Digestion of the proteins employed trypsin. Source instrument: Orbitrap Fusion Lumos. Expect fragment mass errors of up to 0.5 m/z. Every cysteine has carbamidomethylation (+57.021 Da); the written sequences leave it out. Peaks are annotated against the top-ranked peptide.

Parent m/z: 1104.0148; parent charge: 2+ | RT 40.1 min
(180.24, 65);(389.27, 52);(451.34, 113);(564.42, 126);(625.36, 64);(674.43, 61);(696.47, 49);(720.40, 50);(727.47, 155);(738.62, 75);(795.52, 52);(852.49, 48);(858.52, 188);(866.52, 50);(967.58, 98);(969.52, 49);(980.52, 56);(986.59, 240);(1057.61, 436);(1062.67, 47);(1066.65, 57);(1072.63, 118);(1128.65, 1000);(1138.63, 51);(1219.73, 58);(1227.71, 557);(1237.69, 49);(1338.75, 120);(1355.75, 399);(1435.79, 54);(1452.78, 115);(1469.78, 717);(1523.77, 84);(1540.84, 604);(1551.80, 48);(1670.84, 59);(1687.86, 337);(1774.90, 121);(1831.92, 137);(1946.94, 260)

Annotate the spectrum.
y3: 451.34
y4: 564.42
y5: 727.47
y6: 858.52
y7: 986.59
y8: 1057.61
y9: 1128.65
y10: 1227.71
y11: 1355.75
y12: 1469.78
y13: 1540.84
y14: 1687.86
y15: 1774.90
y16: 1831.92
y17: 1946.94
b8: 852.49
b9: 980.52
y7-NH3: 969.52
y11-NH3: 1338.75
y13-NH3: 1523.77
y14-NH3: 1670.84
b7-H2O: 720.40
b10-NH3: 1062.67
y12-NH3 or a14: 1452.78

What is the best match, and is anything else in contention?
IM[Oxidation]DGSFANQVAAQMYLFER - 99%

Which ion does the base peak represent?
m/z 1128.65 = y9; the last 9 residues (AAQMYLFER), charge 1+.

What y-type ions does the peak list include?
y3, y4, y5, y6, y7, y8, y9, y10, y11, y12, y13, y14, y15, y16 and y17.

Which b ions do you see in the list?
b8 and b9.

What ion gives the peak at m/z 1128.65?
The ion at m/z 1128.65 is y9, corresponding to the last 9 residues (AAQMYLFER), charge 1+.